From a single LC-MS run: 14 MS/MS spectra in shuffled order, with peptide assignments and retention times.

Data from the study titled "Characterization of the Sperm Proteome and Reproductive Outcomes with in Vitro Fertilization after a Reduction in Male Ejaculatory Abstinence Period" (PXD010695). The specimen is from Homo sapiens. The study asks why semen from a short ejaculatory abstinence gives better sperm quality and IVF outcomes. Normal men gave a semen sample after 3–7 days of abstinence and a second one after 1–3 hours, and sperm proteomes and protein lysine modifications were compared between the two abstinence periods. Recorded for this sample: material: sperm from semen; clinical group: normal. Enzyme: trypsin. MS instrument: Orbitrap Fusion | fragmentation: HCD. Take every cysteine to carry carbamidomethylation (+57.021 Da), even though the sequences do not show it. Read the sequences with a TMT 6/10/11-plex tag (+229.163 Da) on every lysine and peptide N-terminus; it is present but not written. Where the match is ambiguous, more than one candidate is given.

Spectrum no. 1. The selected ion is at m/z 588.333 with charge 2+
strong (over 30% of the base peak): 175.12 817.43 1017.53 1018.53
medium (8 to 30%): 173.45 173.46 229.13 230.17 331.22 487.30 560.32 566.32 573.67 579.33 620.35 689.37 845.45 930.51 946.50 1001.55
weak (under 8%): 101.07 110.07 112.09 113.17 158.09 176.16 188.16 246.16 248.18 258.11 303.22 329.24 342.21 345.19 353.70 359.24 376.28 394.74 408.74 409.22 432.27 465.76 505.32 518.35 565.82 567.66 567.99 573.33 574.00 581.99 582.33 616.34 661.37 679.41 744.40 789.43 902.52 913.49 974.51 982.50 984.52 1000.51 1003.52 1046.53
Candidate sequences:
#1 TTQEQLAR (confidence 0.99)
Assigned peaks:
101.07: imm Q
112.09: imm R-NH3
158.09: y1-NH3
175.12: y1
229.13: y2-NH3
230.17: whole tag
246.16: y2
258.11: internal QE
303.22: a1
331.22: b1
342.21: y3-NH3
359.24: y3
432.27: b2
487.30: y4
560.32: b3
579.33: prec-H2O 2+
616.34: y5
661.37: a4
689.37: b4
744.40: y6
789.43: a5
817.43: b5
845.45: y7
913.49: b6-NH3
930.51: b6
984.52: b7-NH3
1001.55: b7
RT: 11.4 min

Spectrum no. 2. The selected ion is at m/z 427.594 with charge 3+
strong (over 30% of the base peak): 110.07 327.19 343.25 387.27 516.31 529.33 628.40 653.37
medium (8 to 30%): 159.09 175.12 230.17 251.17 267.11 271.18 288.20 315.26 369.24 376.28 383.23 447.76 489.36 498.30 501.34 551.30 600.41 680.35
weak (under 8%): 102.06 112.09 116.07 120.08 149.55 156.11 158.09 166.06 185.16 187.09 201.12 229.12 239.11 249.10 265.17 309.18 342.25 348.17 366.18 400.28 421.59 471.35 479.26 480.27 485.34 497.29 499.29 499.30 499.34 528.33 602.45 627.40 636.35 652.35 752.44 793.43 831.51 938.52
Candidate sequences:
#1 LWVHEVLR (confidence 0.99)
Assigned peaks:
102.06: imm E
110.07: imm H
112.09: imm R-NH3
158.09: y1-NH3
159.09: imm W
175.12: y1
201.12: internal EV-CO
229.12: internal EV
230.17: whole tag
239.11: internal HE-CO
249.10: internal HE-H2O
267.11: internal HE
271.18: y2-NH3
288.20: y2
315.26: a1
327.19: y5 2+
343.25: b1
348.17: internal VHE-H2O
366.18: internal VHE
383.23: b4 2+
387.27: y3
421.59: prec-H2O 3+
447.76: b5 2+
479.26: internal HEVL
497.29: b6 2+
498.30: y4-H2O
499.29: y4-NH3
501.34: a2
516.31: y4
529.33: b2
600.41: a3
628.40: b3
636.35: y5-NH3
653.37: y5
752.44: y6
938.52: y7
RT: 24.6 min

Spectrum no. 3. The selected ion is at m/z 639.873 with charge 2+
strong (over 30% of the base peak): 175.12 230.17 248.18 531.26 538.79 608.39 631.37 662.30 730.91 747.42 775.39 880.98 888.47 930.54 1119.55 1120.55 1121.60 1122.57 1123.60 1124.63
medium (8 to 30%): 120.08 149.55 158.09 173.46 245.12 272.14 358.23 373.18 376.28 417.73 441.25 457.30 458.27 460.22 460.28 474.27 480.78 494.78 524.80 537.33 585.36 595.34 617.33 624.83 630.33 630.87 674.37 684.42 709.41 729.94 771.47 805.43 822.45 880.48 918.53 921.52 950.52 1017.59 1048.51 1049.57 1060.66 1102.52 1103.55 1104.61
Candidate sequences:
#1 QVQVSFVSR (confidence 0.99)
Assigned peaks:
120.08: imm F
158.09: y1-NH3
175.12: y1
230.17: whole tag
245.12: y2-NH3
358.23: b1
457.30: b2
585.36: b3
630.87: prec-H2O 2+
631.37: prec-NH3 2+
684.42: b4
822.45: y7
918.53: b6
921.52: y8
1017.59: b7
Looks chimeric with: GEDMLITGGR (2+), giving b3 531.26, b4 662.30, y7 747.42, b5 775.39, b6 888.47
RT: 21.1 min

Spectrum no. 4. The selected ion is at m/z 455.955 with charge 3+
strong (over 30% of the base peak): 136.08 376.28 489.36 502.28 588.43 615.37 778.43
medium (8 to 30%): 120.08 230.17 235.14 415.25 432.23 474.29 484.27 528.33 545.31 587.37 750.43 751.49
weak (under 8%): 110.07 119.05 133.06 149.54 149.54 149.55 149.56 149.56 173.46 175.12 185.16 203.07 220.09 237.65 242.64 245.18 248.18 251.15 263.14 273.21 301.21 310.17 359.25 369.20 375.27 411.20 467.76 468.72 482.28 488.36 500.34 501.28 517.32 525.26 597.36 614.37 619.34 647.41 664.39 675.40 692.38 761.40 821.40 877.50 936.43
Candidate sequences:
#1 ANSLYVIK (confidence 0.99)
Assigned peaks:
136.08: imm Y
230.17: whole tag
235.14: internal YV-CO
245.18: y2 2+
263.14: internal YV
273.21: a1
301.21: b1
359.25: y1-NH3
376.28: y1
415.25: b2
474.29: a3
484.27: b3-H2O
489.36: y2
502.28: b3
587.37: a4
588.43: y3
597.36: b4-H2O
615.37: b4
750.43: a5
751.49: y4
761.40: b5-NH3
778.43: b5
877.50: b6
RT: 24.4 min

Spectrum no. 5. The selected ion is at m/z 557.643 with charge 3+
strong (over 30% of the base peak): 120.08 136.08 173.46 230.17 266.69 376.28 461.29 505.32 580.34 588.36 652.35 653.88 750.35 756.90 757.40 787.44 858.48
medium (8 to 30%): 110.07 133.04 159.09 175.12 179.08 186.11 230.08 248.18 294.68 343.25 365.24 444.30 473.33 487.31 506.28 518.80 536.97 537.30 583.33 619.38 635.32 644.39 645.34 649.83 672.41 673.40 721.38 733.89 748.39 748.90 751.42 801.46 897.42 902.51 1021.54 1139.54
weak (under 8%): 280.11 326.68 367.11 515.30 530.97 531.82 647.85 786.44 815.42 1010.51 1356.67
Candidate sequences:
#1 FEEDFIEKR (confidence 0.99)
Assigned peaks:
120.08: imm F
175.12: y1
230.17: whole tag
266.69: y2 2+
461.29: y5 2+
506.28: b2
518.80: y6 2+
583.33: y7 2+
635.32: b3
644.39: y3-NH3
647.85: y8 2+
748.90: b8 2+
750.35: b4
897.42: b5
1010.51: b6
1139.54: b7
RT: 24.8 min

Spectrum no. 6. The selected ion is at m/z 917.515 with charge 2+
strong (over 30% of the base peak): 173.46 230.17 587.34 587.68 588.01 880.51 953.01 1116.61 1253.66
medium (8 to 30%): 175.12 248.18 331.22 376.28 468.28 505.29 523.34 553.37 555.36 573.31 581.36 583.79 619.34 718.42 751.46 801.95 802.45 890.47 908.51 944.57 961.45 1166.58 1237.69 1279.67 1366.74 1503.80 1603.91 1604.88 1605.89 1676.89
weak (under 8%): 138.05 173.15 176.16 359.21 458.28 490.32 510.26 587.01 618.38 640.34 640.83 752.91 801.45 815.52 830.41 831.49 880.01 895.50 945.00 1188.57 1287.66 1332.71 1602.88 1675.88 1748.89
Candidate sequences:
#1 THLHGDEFLPVLAR (confidence 0.99)
Assigned peaks:
175.12: y1
230.17: whole tag
331.22: b1
468.28: b2
510.26: b7 2+
553.37: a3
555.36: y5
581.36: b3
583.79: b8 2+
640.34: b9 2+
640.83: b9 2+ isotope
718.42: b4
815.52: y7
890.47: b6
908.51: prec-H2O 2+
1116.61: y10
1166.58: b8
1253.66: y11
1279.67: b9
1366.74: y12
1503.80: y13
RT: 23.0 min

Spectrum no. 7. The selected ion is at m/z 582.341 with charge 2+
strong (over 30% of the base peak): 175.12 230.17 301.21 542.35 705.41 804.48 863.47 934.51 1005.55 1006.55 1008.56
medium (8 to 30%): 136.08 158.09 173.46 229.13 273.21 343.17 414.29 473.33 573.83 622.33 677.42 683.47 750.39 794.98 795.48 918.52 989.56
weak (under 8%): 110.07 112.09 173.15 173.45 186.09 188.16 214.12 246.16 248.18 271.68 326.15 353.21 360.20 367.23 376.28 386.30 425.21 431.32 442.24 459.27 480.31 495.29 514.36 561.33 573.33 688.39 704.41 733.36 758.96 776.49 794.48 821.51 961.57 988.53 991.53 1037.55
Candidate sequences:
#1 ALQYVNAR (confidence 0.99)
Assigned peaks:
112.09: imm R-NH3
136.08: imm Y
158.09: y1-NH3
175.12: y1
186.09: internal NA
214.12: internal VN
229.13: y2-NH3
230.17: whole tag
246.16: y2
273.21: a1
301.21: b1
343.17: y3-NH3
360.20: y3
386.30: a2
414.29: b2
442.24: y4-NH3
459.27: y4
514.36: a3
542.35: b3
573.33: prec-H2O 2+
573.83: prec-NH3 2+
622.33: y5
677.42: a4
688.39: b4-NH3
705.41: b4
733.36: y6-NH3
750.39: y6
776.49: a5
804.48: b5
863.47: y7
918.52: b6
961.57: a7
989.56: b7
RT: 18.9 min

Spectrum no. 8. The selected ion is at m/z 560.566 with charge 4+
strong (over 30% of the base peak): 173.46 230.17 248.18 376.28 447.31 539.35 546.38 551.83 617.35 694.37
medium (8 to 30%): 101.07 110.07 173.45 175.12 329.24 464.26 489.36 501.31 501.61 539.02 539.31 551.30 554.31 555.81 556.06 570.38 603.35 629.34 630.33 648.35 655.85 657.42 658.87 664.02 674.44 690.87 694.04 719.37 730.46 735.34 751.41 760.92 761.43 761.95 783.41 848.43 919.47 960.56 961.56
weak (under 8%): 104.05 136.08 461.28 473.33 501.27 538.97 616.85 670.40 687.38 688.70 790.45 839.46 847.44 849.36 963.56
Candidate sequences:
#1 LKEGDTMM(ox)GQQVAK (confidence 0.90)
#2 LKEGDTM(ox)MGQQVAK (confidence 0.10)
The site of the modification is ambiguous.
Assigned peaks (first sequence):
101.07: imm Q
104.05: imm M
230.17: whole tag
376.28: y1
447.31: y2
501.31: b5 2+
546.38: y3
551.83: b6 2+
556.06: prec-H2O 4+
617.35: b7 2+
657.42: y4-NH3
674.44: y4
690.87: b8 2+
719.37: b9 2+
783.41: b10 2+
847.44: b11 2+
RT: 18.0 min

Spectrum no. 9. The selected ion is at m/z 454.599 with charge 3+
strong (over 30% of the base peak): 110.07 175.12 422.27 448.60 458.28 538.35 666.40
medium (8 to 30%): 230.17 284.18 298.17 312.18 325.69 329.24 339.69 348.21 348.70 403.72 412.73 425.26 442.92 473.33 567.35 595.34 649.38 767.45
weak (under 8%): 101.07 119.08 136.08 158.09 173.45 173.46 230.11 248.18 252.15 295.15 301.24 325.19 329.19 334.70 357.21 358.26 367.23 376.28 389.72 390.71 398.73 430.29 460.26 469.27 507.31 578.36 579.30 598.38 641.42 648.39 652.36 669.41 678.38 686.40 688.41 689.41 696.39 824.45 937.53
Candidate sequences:
#1 VEHTQLLHR (confidence 0.99)
Assigned peaks:
101.07: imm Q
110.07: imm H
158.09: y1-NH3
175.12: y1
230.11: internal TQ
230.17: whole tag
295.15: y2-NH3
298.17: b3 2+
301.24: a1
312.18: y2
325.19: y5-NH3 2+
329.24: b1
339.69: b4-H2O 2+
348.70: b4 2+
403.72: b5-H2O 2+
412.73: b5 2+
425.26: y3
430.29: a2
448.60: prec-H2O 3+
458.28: b2
460.26: b6-H2O 2+
469.27: b6 2+
538.35: y4
567.35: a3
595.34: b3
649.38: y5-NH3
666.40: y5
678.38: b4-H2O
696.39: b4
767.45: y6
824.45: b5
937.53: b6
RT: 12.6 min

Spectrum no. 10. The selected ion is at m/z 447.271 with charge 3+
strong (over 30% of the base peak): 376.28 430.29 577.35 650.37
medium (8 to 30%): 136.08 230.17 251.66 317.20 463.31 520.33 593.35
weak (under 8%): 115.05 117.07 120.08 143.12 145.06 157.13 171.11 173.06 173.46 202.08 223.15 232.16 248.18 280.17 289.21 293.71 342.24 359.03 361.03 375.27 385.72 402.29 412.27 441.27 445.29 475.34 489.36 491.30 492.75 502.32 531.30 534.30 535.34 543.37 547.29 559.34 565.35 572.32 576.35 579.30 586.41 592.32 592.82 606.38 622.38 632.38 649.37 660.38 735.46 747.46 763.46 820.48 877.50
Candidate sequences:
#1 SLYGLGGSK (confidence 0.99)
Assigned peaks:
115.05: internal GG
117.07: internal GS-CO
136.08: imm Y
143.12: internal GL-CO
145.06: internal GS
171.11: internal GL
202.08: internal GGS
223.15: y2-H2O 2+
230.17: whole tag
232.16: y2 2+
251.66: y3-H2O 2+
280.17: y4-H2O 2+
289.21: a1
317.20: b1
376.28: y1
402.29: a2
412.27: b2-H2O
430.29: b2
441.27: prec-H2O 3+
445.29: y2-H2O
463.31: y2
502.32: y3-H2O
520.33: y3
559.34: y4-H2O
565.35: a3
577.35: y4
593.35: b3
622.38: a4
650.37: b4
735.46: a5
747.46: y6
763.46: b5
820.48: b6
877.50: b7
RT: 22.8 min

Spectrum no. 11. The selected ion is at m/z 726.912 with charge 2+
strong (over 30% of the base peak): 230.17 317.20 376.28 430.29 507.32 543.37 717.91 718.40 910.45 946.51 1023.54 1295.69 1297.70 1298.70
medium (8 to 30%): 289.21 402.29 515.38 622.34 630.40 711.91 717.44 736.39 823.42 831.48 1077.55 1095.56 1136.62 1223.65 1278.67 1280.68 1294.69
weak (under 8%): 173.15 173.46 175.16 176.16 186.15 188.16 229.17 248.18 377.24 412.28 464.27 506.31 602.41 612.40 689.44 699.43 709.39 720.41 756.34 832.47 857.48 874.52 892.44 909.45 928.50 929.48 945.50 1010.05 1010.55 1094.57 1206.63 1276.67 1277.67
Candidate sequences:
#1 SLISSNDMK (confidence 0.99)
Assigned peaks:
230.17: whole tag
289.21: a1
317.20: b1
376.28: y1
402.29: a2
412.28: b2-H2O
430.29: b2
507.32: y2
515.38: a3
543.37: b3
602.41: a4
612.40: b4-H2O
622.34: y3
630.40: b4
689.44: a5
699.43: b5-H2O
717.44: b5
717.91: prec-H2O 2+
718.40: prec-NH3 2+
736.39: y4
823.42: y5
831.48: b6
892.44: y6-H2O
910.45: y6
928.50: b7-H2O
929.48: b7-NH3
946.51: b7
1023.54: y7
1077.55: b8
1136.62: y8
RT: 21.2 min

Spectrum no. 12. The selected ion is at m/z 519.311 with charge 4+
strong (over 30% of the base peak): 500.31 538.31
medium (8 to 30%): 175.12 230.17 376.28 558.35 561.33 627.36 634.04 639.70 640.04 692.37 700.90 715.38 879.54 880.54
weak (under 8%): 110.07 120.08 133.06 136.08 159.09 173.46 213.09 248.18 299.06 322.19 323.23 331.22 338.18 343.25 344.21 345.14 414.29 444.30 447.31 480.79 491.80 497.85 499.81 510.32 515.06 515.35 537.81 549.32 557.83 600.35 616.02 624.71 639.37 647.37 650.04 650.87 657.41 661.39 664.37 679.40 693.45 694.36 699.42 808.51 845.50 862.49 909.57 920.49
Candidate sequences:
#1 TINVFRDPQEIKR (confidence 0.99)
Assigned peaks:
120.08: imm F
175.12: y1
213.09: internal DP
230.17: whole tag
323.23: y3 2+
331.22: b1
444.30: b2
480.79: b6 2+
491.80: y6-NH3 2+
500.31: y6 2+
515.06: prec-NH3 4+
515.35: y2-NH3
538.31: b7 2+
549.32: y7-NH3 2+
557.83: y7 2+
558.35: b3
627.36: y8-NH3 2+
634.04: b12 3+
650.87: b9 2+
657.41: b4
700.90: y9-NH3 2+
715.38: b10 2+
RT: 21.1 min

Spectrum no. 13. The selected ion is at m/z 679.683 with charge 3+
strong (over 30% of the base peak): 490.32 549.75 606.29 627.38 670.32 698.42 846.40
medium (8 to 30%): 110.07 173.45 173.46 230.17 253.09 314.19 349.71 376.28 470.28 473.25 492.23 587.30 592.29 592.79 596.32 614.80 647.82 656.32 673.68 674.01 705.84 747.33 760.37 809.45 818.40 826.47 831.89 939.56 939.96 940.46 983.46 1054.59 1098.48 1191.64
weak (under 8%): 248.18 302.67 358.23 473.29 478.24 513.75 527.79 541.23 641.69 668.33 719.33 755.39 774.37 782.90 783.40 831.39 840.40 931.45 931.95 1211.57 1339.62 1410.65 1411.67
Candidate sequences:
#1 QDNCVHDLQAHNK (confidence 0.99)
Assigned peaks:
110.07: imm H
230.17: whole tag
253.09: internal HD
314.19: y3 2+
349.71: y4 2+
358.23: b1
376.28: y1
470.28: y6 2+
473.25: b2
473.29: y2-NH3
490.32: y2
492.23: b6 2+
527.79: y7 2+
541.23: b7-NH3 2+
549.75: b7 2+
587.30: b3
596.32: y8 2+
606.29: b8 2+
627.38: y3
670.32: b9 2+
673.68: prec-H2O 3+
674.01: prec-NH3 3+
698.42: y4
705.84: b10 2+
719.33: a4
747.33: b4
774.37: b11 2+
782.90: y11 2+
783.40: y11 2+ isotope
809.45: y5-NH3
818.40: a5
826.47: y5
831.39: b12 2+
831.89: b12 2+ isotope
846.40: b5
939.56: y6
983.46: b6
1054.59: y7
1098.48: b7
1191.64: y8
1211.57: b8
1339.62: b9
1410.65: b10
1411.67: b10 isotope
RT: 12.6 min

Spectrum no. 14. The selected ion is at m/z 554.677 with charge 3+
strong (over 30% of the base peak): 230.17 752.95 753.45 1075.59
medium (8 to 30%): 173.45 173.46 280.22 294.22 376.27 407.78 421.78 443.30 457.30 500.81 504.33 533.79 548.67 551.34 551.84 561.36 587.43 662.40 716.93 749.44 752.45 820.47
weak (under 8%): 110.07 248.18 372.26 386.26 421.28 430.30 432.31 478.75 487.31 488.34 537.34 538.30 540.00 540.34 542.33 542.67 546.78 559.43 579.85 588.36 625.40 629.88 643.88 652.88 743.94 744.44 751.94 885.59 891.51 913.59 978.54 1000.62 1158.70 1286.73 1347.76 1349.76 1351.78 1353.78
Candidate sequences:
#1 KPSAASTGQK (confidence 0.99)
Assigned peaks:
230.17: whole tag
294.22: b1 2+
376.27: y1
386.26: b3 2+
421.78: b4 2+
457.30: b5 2+
487.31: y2-NH3
500.81: b6 2+
504.33: y2
538.30: y9 2+
542.33: b7-H2O 2+
548.67: prec-H2O 3+
551.34: b7 2+
551.84: b7 2+ isotope
559.43: a1
561.36: y3
579.85: b8 2+
587.43: b1
643.88: b9 2+
662.40: y4
749.44: y5
820.47: y6
885.59: a5
891.51: y7
913.59: b5
978.54: y8
1000.62: b6
1075.59: y9
1158.70: b8
1286.73: b9
RT: 12.1 min